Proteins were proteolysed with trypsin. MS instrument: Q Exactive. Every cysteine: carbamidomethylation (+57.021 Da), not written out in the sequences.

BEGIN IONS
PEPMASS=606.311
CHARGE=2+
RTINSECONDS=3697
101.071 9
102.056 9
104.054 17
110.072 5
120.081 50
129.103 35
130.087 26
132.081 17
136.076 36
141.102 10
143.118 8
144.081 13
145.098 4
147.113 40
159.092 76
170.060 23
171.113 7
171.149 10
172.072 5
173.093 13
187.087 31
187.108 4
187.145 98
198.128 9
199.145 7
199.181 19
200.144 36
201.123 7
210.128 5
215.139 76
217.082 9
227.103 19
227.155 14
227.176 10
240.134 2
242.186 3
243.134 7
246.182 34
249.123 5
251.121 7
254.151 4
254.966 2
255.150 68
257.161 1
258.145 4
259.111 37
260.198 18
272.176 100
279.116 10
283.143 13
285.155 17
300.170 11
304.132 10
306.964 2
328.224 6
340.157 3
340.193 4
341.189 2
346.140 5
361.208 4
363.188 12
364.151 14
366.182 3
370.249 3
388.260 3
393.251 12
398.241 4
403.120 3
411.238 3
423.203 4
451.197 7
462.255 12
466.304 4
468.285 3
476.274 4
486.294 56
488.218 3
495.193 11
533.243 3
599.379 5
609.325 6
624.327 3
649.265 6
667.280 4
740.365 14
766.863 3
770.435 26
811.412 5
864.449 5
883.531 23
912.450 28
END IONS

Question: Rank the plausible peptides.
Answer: WITAMFTDVK (0.99)

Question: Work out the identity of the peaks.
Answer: 272.176 a2 | 159.092 imm(W) | 120.081 imm(F) | 147.113 y1 | 129.103 y1-H2O | 246.182 y2 | 912.450 y8 | 130.087 y1-NH3 | 104.054 imm(M) | 740.365 y6 | 364.151 FTD internal | 462.255 y4 | 300.170 b2 | 495.193 MFTD internal | 304.132 TAM internal | 609.325 y5 | 346.140 FTD-H2O internal | 361.208 y3
Probable co-eluting peptide: TLILGNLPELK, charge 2, m/z 605.88; its peaks: 215.139 b2 | 260.198 y2 | 328.224 b3 | 486.294 y4 | 599.379 y5 | 883.531 y8